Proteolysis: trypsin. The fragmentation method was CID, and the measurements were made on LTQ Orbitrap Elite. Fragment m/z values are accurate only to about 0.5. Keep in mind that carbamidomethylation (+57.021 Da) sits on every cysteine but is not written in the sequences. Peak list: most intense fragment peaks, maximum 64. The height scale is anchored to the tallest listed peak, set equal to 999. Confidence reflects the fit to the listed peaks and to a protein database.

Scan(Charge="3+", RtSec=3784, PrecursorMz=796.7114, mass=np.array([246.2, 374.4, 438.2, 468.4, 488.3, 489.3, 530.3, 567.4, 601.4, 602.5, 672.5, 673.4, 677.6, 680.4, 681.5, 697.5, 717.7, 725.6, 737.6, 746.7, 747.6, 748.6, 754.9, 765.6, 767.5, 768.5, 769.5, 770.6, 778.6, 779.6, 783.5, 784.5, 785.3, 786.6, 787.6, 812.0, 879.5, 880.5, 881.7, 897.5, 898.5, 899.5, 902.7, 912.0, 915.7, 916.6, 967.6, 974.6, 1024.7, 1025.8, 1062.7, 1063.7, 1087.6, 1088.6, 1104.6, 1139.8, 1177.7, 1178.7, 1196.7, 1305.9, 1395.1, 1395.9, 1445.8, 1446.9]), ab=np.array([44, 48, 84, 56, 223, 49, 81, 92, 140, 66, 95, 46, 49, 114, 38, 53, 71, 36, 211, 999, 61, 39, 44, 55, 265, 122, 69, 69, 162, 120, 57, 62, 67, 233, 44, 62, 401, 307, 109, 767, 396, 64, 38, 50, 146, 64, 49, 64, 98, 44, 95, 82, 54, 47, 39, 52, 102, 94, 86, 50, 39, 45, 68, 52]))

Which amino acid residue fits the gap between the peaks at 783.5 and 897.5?
Taking the difference yields 114.0, in agreement with asparagine (N), residue mass 114.0.

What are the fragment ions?
y4 = 438.2, y5 +E = 567.4, y6 +I = 680.4, y7 +S = 767.5, y9 +SL = 967.6, y10 +G = 1024.7, y12 +GD = 1196.7, y15++ +PPT = 746.7, b7 = 783.5, b8 +N = 897.5, b15++ = 754.9, y15-H2O++ = 737.6, b8-H2O = 879.5, y6 13C = 681.5, y7 13C = 768.5, b8 13C = 898.5, y10 13C = 1025.8

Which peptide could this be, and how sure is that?
EAPHGQYNPPTGDGSLSIEGFSK - very high, 99%

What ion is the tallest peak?
m/z 746.7 is due to y15++, that is, the last 15 residues (PPTGDGSLSIEGFSK), charge 2+.

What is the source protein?
Myomesin-3 (Myom3, A2ABU4), residues 1161 to 1183.

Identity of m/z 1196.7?
m/z 1196.7, ion y12, the last 12 residues (GDGSLSIEGFSK), charge 1+.